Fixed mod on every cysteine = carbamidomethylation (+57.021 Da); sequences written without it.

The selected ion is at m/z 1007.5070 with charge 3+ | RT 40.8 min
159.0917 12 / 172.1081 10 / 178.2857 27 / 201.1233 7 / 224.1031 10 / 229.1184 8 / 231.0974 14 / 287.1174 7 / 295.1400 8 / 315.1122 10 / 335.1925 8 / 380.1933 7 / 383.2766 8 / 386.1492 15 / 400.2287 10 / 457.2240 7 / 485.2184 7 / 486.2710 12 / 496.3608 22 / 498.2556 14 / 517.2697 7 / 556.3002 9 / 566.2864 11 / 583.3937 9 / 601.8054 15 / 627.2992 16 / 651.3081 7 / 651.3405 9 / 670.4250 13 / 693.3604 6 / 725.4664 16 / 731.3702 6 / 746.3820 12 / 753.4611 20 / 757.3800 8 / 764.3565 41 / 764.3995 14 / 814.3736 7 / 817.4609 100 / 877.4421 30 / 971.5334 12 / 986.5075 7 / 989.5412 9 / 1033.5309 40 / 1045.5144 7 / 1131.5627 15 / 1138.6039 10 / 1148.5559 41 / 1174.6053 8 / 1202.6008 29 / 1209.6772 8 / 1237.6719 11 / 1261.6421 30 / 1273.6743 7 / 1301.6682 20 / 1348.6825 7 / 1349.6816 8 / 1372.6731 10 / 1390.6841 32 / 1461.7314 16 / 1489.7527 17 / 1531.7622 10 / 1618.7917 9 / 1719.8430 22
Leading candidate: RILLSSM[+15.9949]PGCAVTEVEIDGVLHEYSTK
Conf.: near certain, 99%
Formula: C130H214N34O44S2
Intensity explained: 77%
Bond coverage: 20 of 26
From protein: DNA-directed RNA polymerase subunit alpha (rpoA, P0A7Z6)
Protein positions: 45-71
Labelled peaks: 201.1233 (int(LS)) | 229.1184 (int(EV)) | 231.0974 (int(TE)) | 315.1122 (int(PGC)) | 335.1925 (y3) | 380.1933 (int(LHE)) | 383.2766 (b3) | 386.1492 (int(PGCA)) | 400.2287 (b7-H2O++) | 485.2184 (int(PGCAV)) | 486.2710 (b9++) | 496.3608 (b4) | 498.2556 (y4) | 517.2697 (y9++) | 566.2864 (b10++) | 583.3937 (b5) | 601.8054 (b11++) | 627.2992 (y5) | 651.3405 (b12++) | 670.4250 (b6) | 753.4611 (b7-CH4SO) | 757.3800 (b14-H2O++) | 764.3565 (y6) | 817.4609 (b7) | 877.4421 (y7) | 971.5334 (b9) | 1033.5309 (y9) | 1131.5627 (b10) | 1138.6039 (b11-CH4SO) | 1148.5559 (y10) | 1174.6053 (a11) | 1202.6008 (b11) | 1237.6719 (b12-CH4SO) | 1261.6421 (y11) | 1273.6743 (a12) | 1301.6682 (b12) | 1372.6731 (y12-H2O) | 1390.6841 (y12) | 1489.7527 (y13) | 1531.7622 (b14) | 1618.7917 (y14) | 1719.8430 (y15)

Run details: The sample under study is from Escherichia coli. The sample: run type: fraction series; strain: K12; material: affinity pull-down eluate from cell lysate; genotype: SPA-tagged yacL; treatment: anti-FLAG pull-down, bait YacL; extract: sulfo-SDA crosslinked tryptic peptides, peptide size exclusion fraction; fraction: SEC fraction 06. The sample was digested using trypsin. Data were collected on Orbitrap Fusion Lumos.